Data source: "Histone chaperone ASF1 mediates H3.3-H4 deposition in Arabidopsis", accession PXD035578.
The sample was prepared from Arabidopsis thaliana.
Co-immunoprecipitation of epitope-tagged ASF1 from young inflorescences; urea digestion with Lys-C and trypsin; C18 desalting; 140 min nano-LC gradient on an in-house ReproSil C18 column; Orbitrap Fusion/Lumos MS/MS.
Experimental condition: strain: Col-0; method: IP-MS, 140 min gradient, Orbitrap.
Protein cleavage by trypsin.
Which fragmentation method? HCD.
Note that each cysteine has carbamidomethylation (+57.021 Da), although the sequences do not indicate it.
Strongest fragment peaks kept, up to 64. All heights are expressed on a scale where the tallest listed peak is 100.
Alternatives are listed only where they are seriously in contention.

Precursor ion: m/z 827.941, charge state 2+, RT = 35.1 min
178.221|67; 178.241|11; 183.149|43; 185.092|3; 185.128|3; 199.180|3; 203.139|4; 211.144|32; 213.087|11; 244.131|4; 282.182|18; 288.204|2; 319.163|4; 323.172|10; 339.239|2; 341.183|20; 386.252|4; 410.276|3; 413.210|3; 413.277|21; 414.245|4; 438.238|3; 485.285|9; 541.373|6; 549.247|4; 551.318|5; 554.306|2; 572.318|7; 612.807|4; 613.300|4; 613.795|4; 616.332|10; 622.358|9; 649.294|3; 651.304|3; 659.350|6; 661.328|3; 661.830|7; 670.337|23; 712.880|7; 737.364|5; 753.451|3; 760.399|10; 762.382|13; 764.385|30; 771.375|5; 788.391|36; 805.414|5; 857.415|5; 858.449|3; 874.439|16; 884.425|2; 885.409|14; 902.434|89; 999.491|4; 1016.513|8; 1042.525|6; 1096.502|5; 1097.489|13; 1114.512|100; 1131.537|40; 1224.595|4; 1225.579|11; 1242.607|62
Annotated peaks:
203.139	y2 +AL
413.277	y4 +PI
541.373	y5 +K
753.451	y7 +PD
414.245	b4
485.285	b5 +A
572.318	b6 +S
659.350	b7 +S
788.391	b8 +E
902.434	b9 +N
999.491	b10 +P
1114.512	b11 +D
1242.607	b12 +K
670.337	b13 2+ +P
185.128	y2-H2O
554.306	b6-H2O
771.375	b8-NH3
884.425	b9-H2O
885.409	b9-NH3
1096.502	b11-H2O
1097.489	b11-NH3
549.247	b11-NH3 2+
1224.595	b12-H2O
1225.579	b12-NH3
612.807	b12-H2O 2+
613.300	b12-NH3 2+
661.328	b13-H2O 2+
661.830	b13-NH3 2+
386.252	a4
760.399	a8
874.439	a9
183.149	PI-CO internal
185.092	PD-CO internal
211.144	PI internal
213.087	PD internal
244.131	DK internal
282.182	PIA internal
339.239	KPI internal
341.183	PDK internal
410.276	KPIA internal
438.238	PDKP internal
551.318	PDKPI internal
622.358	PDKPIA internal
Proposed peptides:
- RSAVASSENPDKPIAL (confidence 0.99)
Molecular formula: C70H119N21O25 | Matched intensity: 73% | Cleavages seen: 11 of 15 | Protein: Coiled-coil domain-containing protein 86 (At2g31410, Q9SIC8) | Location: 51-66 | Observed mass: 1653.867 Da | Peptide ends: one end was not made by the enzyme